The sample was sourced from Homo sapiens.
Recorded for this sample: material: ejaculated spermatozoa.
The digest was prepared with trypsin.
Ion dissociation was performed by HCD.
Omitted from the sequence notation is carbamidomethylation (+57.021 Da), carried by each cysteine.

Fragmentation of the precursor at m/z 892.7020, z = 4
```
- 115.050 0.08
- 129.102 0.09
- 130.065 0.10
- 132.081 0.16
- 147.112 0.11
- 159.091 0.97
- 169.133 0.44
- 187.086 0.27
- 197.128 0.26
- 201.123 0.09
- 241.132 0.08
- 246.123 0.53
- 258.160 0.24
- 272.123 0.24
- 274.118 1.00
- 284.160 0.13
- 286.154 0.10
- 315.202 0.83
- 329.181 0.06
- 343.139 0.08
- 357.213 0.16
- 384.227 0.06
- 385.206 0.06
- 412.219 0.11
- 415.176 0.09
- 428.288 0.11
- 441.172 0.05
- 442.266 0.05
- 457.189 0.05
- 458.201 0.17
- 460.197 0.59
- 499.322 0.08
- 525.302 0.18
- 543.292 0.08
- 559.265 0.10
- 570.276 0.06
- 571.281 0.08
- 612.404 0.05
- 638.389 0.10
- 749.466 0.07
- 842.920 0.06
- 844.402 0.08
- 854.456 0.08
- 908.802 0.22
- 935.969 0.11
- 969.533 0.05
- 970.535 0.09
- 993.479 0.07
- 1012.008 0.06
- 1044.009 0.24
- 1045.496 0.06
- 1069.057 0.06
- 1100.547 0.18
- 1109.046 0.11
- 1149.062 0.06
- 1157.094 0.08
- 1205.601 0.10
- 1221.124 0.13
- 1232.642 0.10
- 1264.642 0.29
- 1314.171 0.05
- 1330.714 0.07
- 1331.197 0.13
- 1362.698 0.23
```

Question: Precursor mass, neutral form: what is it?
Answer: First m/z − 1.00728, then × 4: 3566.779 Da.

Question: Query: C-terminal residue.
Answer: Residue: lysine (K).

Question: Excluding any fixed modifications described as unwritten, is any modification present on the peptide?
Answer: Yes, specifically oxidation on M22.

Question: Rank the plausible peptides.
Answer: SWWVGDIPVSGALLTDWSDDTM(ox)KELHLAIPAK
Confidence: very strong
Other contenders: none

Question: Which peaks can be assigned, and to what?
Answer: 274.118 = b2 | 159.091 = W immonium | 315.202 = y3 | 460.197 = b3 | 246.123 = a2 | 169.133 = int PV-CO | 1264.642 = y23(2+) | 197.128 = int PV | 258.160 = int WV-CO | 1044.009 = y18(2+) | 272.123 = int VGD | 1362.698 = y25(2+) | 908.802 = y25(3+) | 1100.547 = y19(2+) | 525.302 = int PVSGAL | 458.201 = int WVGD | 284.160 = int PVS | 1221.124 = y22(2+) | 412.219 = int PVSGA | 147.112 = y1 | 428.288 = y4 | 935.969 = y16(2+) | 559.265 = b4 | 286.154 = int WV | 1232.642 = y23-CH4SO(2+) | 129.102 = y1-H2O | 201.123 = y2-NH3 | 499.322 = y5 | 844.402 = b7 | 1157.094 = y20(2+) | 993.479 = y17(2+) | 749.466 = y7 | 1012.008 = y18-CH4SO(2+) | 329.181 = int SGAL | 385.206 = int VGDI | 612.404 = y6 | 1314.171 = y24(2+)

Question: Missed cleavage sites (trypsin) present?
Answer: 1, namely after K23.

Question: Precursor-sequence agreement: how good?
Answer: Referenced to the computed m/z of 892.7012, the error is +0.9 ppm.

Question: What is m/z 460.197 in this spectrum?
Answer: The annotation at m/z 460.197 is b3, which stands for the first 3 residues (SWW), charge 1+.